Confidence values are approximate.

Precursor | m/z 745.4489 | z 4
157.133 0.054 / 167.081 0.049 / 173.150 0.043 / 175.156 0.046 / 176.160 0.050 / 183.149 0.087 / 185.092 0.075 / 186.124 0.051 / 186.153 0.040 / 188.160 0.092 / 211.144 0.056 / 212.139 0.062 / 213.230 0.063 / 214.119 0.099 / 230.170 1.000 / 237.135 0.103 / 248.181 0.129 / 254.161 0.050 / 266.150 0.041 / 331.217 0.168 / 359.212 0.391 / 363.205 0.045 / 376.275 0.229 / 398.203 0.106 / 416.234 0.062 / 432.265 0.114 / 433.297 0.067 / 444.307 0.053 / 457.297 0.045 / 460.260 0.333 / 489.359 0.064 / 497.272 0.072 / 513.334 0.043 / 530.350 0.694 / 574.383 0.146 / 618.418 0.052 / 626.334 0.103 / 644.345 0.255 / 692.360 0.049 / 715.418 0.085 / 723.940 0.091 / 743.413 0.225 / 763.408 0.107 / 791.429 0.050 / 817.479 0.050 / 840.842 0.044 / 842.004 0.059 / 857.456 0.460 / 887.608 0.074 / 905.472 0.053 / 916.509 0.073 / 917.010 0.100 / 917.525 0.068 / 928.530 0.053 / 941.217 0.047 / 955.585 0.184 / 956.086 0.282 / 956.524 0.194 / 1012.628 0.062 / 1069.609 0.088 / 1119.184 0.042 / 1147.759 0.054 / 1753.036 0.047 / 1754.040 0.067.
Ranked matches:
1. (+229.16)-ETPSVNVIPLPRPSDFIK(+229.16)PGK(+229.16): 0.99
Formula: C129[13C]12H231N30[15N]3O36; Explained intensity: 80%; Cleavages seen: 13 of 20; Taxon: Mus musculus; Neutral mass: 2977.766 Da; Order not shown by the fragments: P3-S4, P9-R12, P13-D15, F16-I17
Annotated peaks:
157.133 0.054 [unassigned] / 167.081 0.049 [int. PS-H2O] / 173.150 0.043 [unassigned] / 175.156 0.046 [unassigned] / 176.160 0.050 [unassigned] / 183.149 0.087 [int. IP-CO] / 185.092 0.075 [int. PS] / 186.124 0.051 [int. VN-CO] / 186.153 0.040 [unassigned] / 188.160 0.092 [unassigned] / 211.144 0.056 [int. IP] / 212.139 0.062 [unassigned] / 213.230 0.063 [unassigned] / 214.119 0.099 [int. VN] / 230.170 1.000 [intact tag] / 237.135 0.103 [unassigned] / 248.181 0.129 [unassigned] / 254.161 0.050 [int. PR] / 266.150 0.041 [unassigned] / 331.217 0.168 [a1] / 359.212 0.391 [b1] / 363.205 0.045 [unassigned] / 376.275 0.229 [y1] / 398.203 0.106 [int. PSVN] / 416.234 0.062 [unassigned] / 432.265 0.114 [a2] / 433.297 0.067 [y2] / 444.307 0.053 [y4 2+] / 457.297 0.045 [unassigned] / 460.260 0.333 [b2] / 489.359 0.064 [unassigned] / 497.272 0.072 [int. PSVNV] / 513.334 0.043 [unassigned] / 530.350 0.694 [y3] / 574.383 0.146 [y6 2+] / 618.418 0.052 [int. FIK(+229.16)] / 626.334 0.103 [b4-H2O] / 644.345 0.255 [b4] / 692.360 0.049 [unassigned] / 715.418 0.085 [a5] / 723.940 0.091 [y9 2+] / 743.413 0.225 [b5] / 763.408 0.107 [unassigned] / 791.429 0.050 [unassigned] / 817.479 0.050 [unassigned] / 840.842 0.044 [unassigned] / 842.004 0.059 [y11-NH3 2+] / 857.456 0.460 [b6] / 887.608 0.074 [y4] / 905.472 0.053 [unassigned] / 916.509 0.073 [b15 2+] / 917.010 0.100 [b15 2+ isotope] / 917.525 0.068 [int. PSDFIK(+229.16)] / 928.530 0.053 [a7] / 941.217 0.047 [unassigned] / 955.585 0.184 [y13 2+] / 956.086 0.282 [y13 2+ isotope] / 956.524 0.194 [b7] / 1012.628 0.062 [unassigned] / 1069.609 0.088 [b8] / 1119.184 0.042 [unassigned] / 1147.759 0.054 [y6] / 1753.036 0.047 [unassigned] / 1754.040 0.067 [unassigned].

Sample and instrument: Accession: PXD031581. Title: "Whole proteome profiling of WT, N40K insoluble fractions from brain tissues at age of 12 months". In terms of species, the sample is from Mus musculus. The protease used was trypsin. The instrument was Q Exactive HF, and the fragmentation method was HCD.